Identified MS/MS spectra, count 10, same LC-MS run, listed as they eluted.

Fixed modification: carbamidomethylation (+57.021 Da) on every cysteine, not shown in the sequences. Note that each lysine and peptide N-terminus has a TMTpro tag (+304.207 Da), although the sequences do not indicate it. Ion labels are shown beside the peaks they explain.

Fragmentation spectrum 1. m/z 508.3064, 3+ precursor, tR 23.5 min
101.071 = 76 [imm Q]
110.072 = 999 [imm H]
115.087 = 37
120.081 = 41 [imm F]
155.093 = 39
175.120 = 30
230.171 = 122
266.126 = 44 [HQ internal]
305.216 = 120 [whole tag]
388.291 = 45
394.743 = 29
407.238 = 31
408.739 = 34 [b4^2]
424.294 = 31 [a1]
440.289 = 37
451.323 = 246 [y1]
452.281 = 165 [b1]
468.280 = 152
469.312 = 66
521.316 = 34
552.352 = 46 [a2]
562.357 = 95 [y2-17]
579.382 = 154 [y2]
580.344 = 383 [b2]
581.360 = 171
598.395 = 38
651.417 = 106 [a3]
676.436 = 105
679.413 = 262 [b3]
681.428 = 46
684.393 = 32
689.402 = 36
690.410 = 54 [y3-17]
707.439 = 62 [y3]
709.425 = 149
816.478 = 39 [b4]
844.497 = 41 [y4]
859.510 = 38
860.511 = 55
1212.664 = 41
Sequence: FQVHQQK - confident, 99%
Calculated mass: 1521.8913 Da | Intensity explained: 69% | Backbone bonds with an ion: 6 of 6 | Measured neutral mass: 1521.897 Da

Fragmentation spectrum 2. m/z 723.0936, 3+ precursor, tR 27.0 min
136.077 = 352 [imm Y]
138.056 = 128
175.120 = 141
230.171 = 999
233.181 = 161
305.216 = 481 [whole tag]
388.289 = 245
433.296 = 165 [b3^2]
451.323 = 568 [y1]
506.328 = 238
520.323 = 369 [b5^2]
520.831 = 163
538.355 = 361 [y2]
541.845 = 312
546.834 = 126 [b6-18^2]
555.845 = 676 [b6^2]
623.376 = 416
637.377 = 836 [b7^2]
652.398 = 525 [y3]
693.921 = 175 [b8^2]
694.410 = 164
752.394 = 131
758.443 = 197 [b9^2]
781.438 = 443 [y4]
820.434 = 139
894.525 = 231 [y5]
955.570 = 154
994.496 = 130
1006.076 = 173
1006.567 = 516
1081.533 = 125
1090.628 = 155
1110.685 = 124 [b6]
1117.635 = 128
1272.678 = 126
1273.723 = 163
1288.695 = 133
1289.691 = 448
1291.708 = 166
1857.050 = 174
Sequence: KGASSAYLENSK - confident, 99%
Calculated mass: 2166.2466 Da | Intensity explained: 49% | Backbone bonds with an ion: 8 of 11 | Measured neutral mass: 2166.259 Da

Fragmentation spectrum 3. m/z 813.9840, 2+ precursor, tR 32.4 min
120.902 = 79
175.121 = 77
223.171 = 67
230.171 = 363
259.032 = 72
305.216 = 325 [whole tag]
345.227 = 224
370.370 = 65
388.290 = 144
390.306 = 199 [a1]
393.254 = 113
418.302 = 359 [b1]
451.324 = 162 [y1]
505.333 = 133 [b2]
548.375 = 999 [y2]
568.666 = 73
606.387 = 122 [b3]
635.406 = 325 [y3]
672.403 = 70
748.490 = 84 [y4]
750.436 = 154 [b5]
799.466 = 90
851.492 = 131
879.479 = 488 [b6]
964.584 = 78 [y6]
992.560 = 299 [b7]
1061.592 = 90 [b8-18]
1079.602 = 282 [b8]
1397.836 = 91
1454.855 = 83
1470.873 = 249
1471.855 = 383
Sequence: LSTGSELSPK - confident, 99%
Calculated mass: 1625.9485 Da | Intensity explained: 63% | Backbone bonds with an ion: 9 of 9 | Measured neutral mass: 1625.953 Da

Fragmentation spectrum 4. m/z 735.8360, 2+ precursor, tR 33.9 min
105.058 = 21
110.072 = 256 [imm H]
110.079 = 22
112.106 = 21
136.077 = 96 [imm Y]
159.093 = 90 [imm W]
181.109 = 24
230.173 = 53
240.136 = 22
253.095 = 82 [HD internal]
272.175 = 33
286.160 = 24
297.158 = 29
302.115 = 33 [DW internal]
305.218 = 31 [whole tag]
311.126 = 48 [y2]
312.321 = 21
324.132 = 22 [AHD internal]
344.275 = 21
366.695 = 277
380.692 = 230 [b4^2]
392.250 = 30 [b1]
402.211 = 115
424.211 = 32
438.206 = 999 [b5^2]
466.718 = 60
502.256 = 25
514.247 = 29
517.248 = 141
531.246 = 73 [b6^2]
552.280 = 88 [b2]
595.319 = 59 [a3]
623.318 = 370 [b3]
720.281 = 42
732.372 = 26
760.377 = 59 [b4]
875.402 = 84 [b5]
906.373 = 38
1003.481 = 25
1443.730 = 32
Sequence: SCAHDWVYE - confident, 99%
Calculated mass: 1469.6570 Da | Intensity explained: 70% | Backbone bonds with an ion: 7 of 8 | Measured neutral mass: 1469.657 Da

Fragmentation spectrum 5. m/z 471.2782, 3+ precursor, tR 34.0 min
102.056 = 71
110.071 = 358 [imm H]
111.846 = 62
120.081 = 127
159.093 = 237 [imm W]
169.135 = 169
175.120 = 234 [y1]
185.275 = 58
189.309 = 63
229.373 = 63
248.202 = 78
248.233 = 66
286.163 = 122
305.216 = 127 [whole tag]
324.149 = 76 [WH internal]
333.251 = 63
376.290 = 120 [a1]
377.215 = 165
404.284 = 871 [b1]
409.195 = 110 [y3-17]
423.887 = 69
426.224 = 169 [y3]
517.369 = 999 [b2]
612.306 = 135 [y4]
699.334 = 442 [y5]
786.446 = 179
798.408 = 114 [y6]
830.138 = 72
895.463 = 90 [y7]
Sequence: VLPVSWHNR - confident, 99%
Calculated mass: 1410.8057 Da | Intensity explained: 74% | Backbone bonds with an ion: 7 of 8 | Measured neutral mass: 1410.813 Da

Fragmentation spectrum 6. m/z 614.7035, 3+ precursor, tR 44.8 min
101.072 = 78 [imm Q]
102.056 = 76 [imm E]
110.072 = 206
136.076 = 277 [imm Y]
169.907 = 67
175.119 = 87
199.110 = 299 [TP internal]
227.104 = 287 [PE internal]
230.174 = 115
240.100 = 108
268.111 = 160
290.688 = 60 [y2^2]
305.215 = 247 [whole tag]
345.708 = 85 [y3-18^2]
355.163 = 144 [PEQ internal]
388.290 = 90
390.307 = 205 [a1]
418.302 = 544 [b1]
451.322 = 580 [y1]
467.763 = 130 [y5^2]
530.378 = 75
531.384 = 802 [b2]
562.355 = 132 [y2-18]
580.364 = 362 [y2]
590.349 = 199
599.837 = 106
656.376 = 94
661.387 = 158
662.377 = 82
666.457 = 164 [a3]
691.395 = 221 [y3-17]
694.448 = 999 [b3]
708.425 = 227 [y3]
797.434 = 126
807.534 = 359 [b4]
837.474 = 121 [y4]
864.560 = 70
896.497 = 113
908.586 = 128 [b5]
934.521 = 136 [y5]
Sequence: ILYLTPEQEK - confident, 99%
Calculated mass: 1841.0795 Da | Intensity explained: 78% | Backbone bonds with an ion: 9 of 9 | Measured neutral mass: 1841.089 Da
Likely co-fragmented peptide: DLGATWVVLGHSER (3+), giving y1 at 175.12 | b3 at 590.35 | b4 at 661.39 | y7 at 797.43 | y8 at 896.50

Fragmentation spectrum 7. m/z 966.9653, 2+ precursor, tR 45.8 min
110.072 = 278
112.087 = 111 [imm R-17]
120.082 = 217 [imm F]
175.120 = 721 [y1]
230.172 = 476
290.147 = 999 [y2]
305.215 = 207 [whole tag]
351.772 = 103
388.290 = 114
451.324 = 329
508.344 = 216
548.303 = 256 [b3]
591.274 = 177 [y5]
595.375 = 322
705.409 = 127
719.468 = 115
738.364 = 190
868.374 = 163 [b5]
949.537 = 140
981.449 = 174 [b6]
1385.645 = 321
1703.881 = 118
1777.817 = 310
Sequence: GADCCLLTFSVDDR - fairly confident, 90%
Calculated mass: 1931.9042 Da | Intensity explained: 49% | Backbone bonds with an ion: 6 of 13 | Measured neutral mass: 1931.916 Da

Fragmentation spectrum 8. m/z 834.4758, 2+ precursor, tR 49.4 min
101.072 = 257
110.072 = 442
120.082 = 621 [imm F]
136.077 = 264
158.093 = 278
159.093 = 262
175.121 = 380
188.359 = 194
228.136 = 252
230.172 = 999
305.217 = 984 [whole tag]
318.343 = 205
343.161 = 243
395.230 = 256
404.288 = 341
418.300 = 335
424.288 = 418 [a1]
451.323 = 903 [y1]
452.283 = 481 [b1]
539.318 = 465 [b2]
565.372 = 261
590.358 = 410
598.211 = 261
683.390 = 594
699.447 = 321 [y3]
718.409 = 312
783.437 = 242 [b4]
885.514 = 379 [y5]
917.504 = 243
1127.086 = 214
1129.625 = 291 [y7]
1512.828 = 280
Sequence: FSPFADTFK - fairly confident, 95%
Calculated mass: 1666.9216 Da | Intensity explained: 41% | Backbone bonds with an ion: 5 of 8 | Measured neutral mass: 1666.937 Da

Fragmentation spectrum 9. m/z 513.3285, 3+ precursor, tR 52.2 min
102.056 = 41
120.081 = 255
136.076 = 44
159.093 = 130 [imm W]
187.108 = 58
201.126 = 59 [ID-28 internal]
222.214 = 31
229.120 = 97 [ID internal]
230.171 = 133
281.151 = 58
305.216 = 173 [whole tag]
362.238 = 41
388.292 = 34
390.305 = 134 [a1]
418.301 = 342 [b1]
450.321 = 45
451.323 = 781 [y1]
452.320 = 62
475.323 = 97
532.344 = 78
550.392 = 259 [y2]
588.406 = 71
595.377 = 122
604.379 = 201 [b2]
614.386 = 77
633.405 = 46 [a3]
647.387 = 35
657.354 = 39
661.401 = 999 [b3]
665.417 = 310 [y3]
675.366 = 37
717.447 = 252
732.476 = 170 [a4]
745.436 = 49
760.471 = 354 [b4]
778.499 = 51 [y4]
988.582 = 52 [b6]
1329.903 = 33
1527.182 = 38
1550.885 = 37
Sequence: LWGVIDVK - confident, 99%
Calculated mass: 1536.9525 Da | Intensity explained: 70% | Backbone bonds with an ion: 7 of 7 | Measured neutral mass: 1536.964 Da

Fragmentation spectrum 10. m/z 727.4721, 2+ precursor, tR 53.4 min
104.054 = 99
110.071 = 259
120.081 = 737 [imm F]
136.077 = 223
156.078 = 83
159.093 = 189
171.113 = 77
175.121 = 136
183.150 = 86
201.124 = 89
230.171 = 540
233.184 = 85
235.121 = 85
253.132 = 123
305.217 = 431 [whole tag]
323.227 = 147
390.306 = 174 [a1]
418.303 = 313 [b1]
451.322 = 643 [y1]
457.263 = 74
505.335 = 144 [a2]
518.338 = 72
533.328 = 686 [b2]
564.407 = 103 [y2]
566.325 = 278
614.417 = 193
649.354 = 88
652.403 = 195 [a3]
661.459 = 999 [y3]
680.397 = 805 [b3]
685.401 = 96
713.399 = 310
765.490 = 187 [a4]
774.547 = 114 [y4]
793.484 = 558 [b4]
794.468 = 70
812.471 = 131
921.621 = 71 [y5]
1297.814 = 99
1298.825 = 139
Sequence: LDFLPLK - confident, 99%
Calculated mass: 1452.9201 Da | Intensity explained: 62% | Backbone bonds with an ion: 6 of 6 | Measured neutral mass: 1452.930 Da

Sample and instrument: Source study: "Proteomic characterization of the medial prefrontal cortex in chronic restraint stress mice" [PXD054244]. Origin (species): Mus musculus. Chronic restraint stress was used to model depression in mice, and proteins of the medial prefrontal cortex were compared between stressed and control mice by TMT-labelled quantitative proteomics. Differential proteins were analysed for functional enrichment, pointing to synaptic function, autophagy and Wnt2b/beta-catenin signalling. Conditions of this sample: material: medial prefrontal cortex. The peptides result from digestion with trypsin. Mass spectrometer used: Orbitrap Fusion Lumos.